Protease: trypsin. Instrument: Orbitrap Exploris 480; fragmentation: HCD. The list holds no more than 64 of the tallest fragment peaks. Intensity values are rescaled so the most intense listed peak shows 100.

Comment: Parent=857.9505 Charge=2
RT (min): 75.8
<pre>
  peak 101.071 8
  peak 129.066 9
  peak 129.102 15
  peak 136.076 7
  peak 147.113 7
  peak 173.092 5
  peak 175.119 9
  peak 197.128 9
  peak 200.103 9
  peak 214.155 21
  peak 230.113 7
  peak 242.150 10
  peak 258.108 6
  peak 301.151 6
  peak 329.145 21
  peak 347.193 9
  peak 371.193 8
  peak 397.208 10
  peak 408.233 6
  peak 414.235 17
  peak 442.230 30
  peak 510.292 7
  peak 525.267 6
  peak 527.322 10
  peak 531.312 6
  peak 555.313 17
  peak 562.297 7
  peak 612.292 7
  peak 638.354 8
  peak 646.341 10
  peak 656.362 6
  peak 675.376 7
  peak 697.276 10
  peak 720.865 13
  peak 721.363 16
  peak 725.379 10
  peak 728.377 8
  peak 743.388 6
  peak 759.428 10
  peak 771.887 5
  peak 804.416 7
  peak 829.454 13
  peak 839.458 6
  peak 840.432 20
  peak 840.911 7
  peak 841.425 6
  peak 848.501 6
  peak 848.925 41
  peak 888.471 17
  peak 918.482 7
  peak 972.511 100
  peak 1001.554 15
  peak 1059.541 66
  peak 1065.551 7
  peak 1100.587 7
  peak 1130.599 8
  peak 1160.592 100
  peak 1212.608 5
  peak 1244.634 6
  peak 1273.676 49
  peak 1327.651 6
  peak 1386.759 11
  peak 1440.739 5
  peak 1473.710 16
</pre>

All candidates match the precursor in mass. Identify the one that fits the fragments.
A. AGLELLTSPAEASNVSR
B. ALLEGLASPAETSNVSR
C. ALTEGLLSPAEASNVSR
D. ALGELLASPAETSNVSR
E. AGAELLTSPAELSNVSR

Final answer: E, AGAELLTSPAELSNVSR. Ion matches (b and y): 5 for A, 2 for B, 3 for C, 4 for D and 16 for E.

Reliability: confident
Fragment ions: 101.071 a(2), 129.066 b(2), 175.119 y(1), 200.103 b(3), 258.108 GAE internal, 301.151 a(4), 329.145 b(4), 371.193 GAEL internal, 414.235 a(5), 442.230 b(5), 527.322 a(6), 555.313 b(6), 562.297 y(5), 638.354 b(7)-H2O, 656.362 b(7), 675.376 y(6), 725.379 b(8)-H2O, 743.388 b(8), 804.416 y(7), 972.511 y(9), 1059.541 y(10), 1160.592 y(11), 1273.676 y(12), 1386.759 y(13)